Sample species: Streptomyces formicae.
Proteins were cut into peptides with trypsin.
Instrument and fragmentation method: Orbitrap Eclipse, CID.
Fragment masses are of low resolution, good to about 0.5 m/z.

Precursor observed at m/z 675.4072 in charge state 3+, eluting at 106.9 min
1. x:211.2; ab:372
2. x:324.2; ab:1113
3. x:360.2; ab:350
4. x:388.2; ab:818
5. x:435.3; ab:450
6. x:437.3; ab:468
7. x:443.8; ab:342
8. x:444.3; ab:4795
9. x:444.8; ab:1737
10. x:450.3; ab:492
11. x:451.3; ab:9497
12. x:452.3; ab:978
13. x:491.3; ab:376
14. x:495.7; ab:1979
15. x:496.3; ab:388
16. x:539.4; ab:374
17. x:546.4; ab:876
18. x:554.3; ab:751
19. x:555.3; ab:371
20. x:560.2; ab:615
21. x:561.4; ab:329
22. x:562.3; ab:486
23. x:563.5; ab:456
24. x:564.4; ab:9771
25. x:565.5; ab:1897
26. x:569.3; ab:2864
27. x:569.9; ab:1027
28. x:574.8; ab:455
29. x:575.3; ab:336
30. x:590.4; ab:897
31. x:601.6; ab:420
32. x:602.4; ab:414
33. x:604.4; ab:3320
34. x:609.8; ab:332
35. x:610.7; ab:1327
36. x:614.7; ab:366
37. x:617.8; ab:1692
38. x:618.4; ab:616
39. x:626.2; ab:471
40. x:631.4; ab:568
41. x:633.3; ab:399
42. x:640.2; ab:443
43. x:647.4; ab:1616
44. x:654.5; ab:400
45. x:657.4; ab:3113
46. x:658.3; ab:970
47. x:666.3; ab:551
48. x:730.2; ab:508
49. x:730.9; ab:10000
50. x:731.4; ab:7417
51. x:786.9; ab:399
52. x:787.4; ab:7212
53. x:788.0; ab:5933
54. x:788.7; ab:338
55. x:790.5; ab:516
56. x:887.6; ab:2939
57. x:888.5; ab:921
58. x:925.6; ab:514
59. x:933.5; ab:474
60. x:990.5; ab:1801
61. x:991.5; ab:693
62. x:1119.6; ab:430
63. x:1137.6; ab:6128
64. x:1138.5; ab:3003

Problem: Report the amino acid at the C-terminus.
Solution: Residue: lysine (K).

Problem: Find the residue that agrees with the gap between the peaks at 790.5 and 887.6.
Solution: The match is proline (P): gap 97.1, residue mass 97.1.

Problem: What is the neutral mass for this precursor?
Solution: Result 2023.200 Da; calc: (m/z − 1.00728) × 3.

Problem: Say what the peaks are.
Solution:
444.3,y5^2+
451.3,y1
452.3,y1 13C
491.3,b1
495.7,b6^2+
546.4,y7^2+ or y2-H2O
564.4,y2
565.5,y2 13C
569.3,b7^2+
604.4,b2
617.8,b8^2+
730.9,b10^2+
787.4,b11^2+
790.5,y4
887.6,y5
888.5,y5 13C
933.5,b5
990.5,b6
991.5,b6 13C
1119.6,b7-H2O
1137.6,b7
1138.5,b7 13C

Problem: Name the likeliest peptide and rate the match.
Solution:
1. [TMTpro]-WLEEAGFPLLIK[TMTpro] | high

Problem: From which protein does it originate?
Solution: Transcriptional regulator, DeoR family (KY5_7507, A0A291QM57), residues 54 to 65.

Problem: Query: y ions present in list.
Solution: y1, y2, y4 and y5.